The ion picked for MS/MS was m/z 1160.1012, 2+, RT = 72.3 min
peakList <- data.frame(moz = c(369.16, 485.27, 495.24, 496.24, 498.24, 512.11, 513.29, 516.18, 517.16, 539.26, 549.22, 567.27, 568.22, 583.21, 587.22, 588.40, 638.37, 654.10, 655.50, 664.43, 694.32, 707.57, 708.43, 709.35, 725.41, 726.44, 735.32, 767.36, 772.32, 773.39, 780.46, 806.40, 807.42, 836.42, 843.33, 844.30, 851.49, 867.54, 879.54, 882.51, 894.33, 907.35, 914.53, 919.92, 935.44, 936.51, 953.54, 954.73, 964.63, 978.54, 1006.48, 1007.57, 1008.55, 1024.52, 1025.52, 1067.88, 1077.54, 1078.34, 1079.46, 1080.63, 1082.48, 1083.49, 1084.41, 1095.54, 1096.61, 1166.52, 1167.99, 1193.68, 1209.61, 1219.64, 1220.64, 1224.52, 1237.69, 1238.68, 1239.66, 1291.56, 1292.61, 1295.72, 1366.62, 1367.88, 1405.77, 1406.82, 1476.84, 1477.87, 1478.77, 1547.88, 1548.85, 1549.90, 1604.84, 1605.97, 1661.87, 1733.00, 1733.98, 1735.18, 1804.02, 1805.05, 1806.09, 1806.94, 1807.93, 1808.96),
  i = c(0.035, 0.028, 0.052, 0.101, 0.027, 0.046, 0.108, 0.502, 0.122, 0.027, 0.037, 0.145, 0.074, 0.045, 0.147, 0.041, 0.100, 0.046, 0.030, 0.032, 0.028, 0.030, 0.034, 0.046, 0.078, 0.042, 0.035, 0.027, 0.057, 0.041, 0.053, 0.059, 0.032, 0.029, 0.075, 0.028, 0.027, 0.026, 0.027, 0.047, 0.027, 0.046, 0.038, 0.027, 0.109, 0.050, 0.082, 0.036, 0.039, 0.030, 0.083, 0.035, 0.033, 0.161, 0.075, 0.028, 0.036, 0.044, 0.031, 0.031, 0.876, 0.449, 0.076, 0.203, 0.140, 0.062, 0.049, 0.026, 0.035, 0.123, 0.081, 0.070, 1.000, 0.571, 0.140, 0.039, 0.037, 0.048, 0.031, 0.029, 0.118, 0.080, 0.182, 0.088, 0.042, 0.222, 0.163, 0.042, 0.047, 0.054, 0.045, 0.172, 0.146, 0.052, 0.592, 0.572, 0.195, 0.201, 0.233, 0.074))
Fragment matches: 516.18 (y5), 587.22 (y6), 772.32 (y9), 843.33 (y10), 914.53 (y11), 1082.48 (y13), 1224.52 (y15), 1295.72 (y16), 1366.62 (y17), 513.29 (b5), 882.51 (b10), 953.54 (b11), 1024.52 (b12), 1095.54 (b13), 1166.52 (b14), 1237.69 (b15), 1405.77 (b17), 1476.84 (b18), 1547.88 (b19), 1661.87 (b21), 1733.00 (b22), 1804.02 (b23), 498.24 (y5-H2O), 495.24 (b5-H2O), 496.24 (b5-NH3), 935.44 (b11-H2O), 1006.48 (b12-H2O), 1219.64 (b15-H2O), 485.27 (a5), 517.16 (y5 isotope), 588.40 (y6 isotope), 844.30 (y10 isotope), 954.73 (b11 isotope), 1025.52 (b12 isotope), 1083.49 (y13 isotope), 1096.61 (b13 isotope), 1238.68 (b15 isotope), 1406.82 (b17 isotope), 1477.87 (b18 isotope), 1548.85 (b19 isotope), 1733.98 (b22 isotope), 1805.05 (b23 isotope)
Sequence: KLATVPSGGAAAAAAPAAAGGAAPAAEE (almost certain, 99%)
Modifications: none
Molecular formula: C99H163N29O35
Calculated mass: 2318.1866 Da
Error: +0.5 ppm
Share of listed intensity explained: 71%
Cleavages seen: 13 of 27
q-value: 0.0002
Organism: Schizosaccharomyces pombe
Observed mass: 2318.188 Da
Stretches of unproven order: K1-V5, P6-A10, P16-A17, P24-E28

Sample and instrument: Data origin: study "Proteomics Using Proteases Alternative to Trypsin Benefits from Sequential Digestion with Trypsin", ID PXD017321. Source organism: Schizosaccharomyces pombe OY26. Conditions of this sample: strain: oy26; material: whole cell lysate; extract: in-gel digest with GluC. The peptides result from digestion with Glu-C. Note that the data were acquired on LTQ Orbitrap Elite with CID fragmentation. Fragment masses are of low resolution, good to about 0.5 m/z.